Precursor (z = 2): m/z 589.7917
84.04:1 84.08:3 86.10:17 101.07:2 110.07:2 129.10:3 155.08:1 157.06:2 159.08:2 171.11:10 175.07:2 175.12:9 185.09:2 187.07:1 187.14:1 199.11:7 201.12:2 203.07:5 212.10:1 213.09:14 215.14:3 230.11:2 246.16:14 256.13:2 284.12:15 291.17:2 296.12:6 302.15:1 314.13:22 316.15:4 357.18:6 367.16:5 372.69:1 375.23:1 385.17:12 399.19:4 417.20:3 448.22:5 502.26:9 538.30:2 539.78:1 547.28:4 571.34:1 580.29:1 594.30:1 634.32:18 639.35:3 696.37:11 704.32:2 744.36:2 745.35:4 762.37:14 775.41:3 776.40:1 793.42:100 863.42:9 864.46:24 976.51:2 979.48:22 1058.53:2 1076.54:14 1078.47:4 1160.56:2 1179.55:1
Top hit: SDLTQSVSDAR [strong, 90%]
Modifications: none; Molecular formula: C46H79N15O21; Calculated monoisotopic mass: 1177.5575 Da; Precursor error: +9.6 ppm; Explained intensity: 26%; Backbone bonds with an ion: 8 of 10; From protein: Uncharacterized protein (NVIE_016730, A0A060HR06); Species: Nitrososphaera viennensis; Precursor neutral mass: 1177.569 Da; Order not fixed by the main ion series: S1-D2, S8-D9
Fragment matches: [(84.04, "Imm-Q-NH3"), (86.10, "Imm-L/I"), (101.07, "Imm-Q"), (175.07, "a2"), (175.12, "y1"), (203.07, "b2"), (246.16, "y2"), (316.15, "b3"), (372.69, "y7-H2O++"), (399.19, "b4-H2O"), (417.20, "b4"), (448.22, "y4"), (547.28, "y5"), (634.32, "y6"), (744.36, "y7-H2O"), (745.35, "y7-NH3"), (762.37, "y7"), (863.42, "y8"), (976.51, "y9")]

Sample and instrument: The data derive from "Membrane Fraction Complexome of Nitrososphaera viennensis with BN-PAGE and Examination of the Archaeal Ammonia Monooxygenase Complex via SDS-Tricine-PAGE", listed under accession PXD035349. Material from Nitrososphaera viennensis EN76 was analysed. Sample conditions: strain: EN76; material: membrane fraction; medium: freshwater medium with ammonium chloride and pyruvate; setting: continuous bioreactor culture; extract: n-dodecyl-beta-D-maltoside solubilised membrane proteins, gel bands. enzyme=trypsin. Which instrument? Q Exactive HF. Fragments with a clear isotope pattern were recalculated as singly charged ions.